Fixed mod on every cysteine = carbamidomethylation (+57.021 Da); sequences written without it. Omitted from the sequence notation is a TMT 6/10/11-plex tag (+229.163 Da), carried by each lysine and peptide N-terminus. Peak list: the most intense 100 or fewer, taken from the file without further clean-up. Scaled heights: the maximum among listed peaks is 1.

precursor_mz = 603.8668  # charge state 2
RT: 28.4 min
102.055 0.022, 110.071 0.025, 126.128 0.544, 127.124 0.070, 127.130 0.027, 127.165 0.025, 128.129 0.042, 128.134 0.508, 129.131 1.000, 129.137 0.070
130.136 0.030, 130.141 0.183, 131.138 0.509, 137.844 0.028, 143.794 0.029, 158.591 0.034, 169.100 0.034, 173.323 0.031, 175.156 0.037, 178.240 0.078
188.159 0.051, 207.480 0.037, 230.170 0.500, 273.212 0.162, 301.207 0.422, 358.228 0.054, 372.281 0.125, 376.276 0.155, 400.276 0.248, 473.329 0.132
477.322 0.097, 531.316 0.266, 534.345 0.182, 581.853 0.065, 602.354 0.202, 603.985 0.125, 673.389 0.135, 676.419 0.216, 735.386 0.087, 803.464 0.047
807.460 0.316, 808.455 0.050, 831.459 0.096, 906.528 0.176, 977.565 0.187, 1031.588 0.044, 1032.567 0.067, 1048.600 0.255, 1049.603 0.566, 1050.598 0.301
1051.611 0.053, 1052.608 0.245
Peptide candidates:
1. AVMAAGTK - 99%
Mods: only the fixed ones; Theoretical neutral mass: 1205.7208 Da; Error: -1.4 ppm; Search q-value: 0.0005; From protein: Sarcosine dehydrogenase (SARDH, A0ABI7VTS0); Location: 820-827; Protein's organism: Felis catus; Measured neutral mass: 1205.719 Da
Peaks accounted for:
376.276,y1 +K
477.322,y2 +T
534.345,y3 +G
676.419,y5 +AA
807.460,y6 +M
906.528,y7 +V
301.207,b1 +A
400.276,b2 +V
531.316,b3 +M
673.389,b5 +AA
831.459,b7 +GT
273.212,a1
372.281,a2
803.464,a7
230.170,whole tag
126.128,reporter
127.124,reporter
127.130,reporter
128.129,reporter
128.134,reporter
129.131,reporter
129.137,reporter
130.136,reporter
130.141,reporter
131.138,reporter

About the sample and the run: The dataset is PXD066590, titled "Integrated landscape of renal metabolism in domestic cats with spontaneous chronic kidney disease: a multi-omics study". The sample analysed here came from Felis catus. The protein sample was treated with trypsin for digestion. For these measurements the instrument was Orbitrap Fusion Lumos.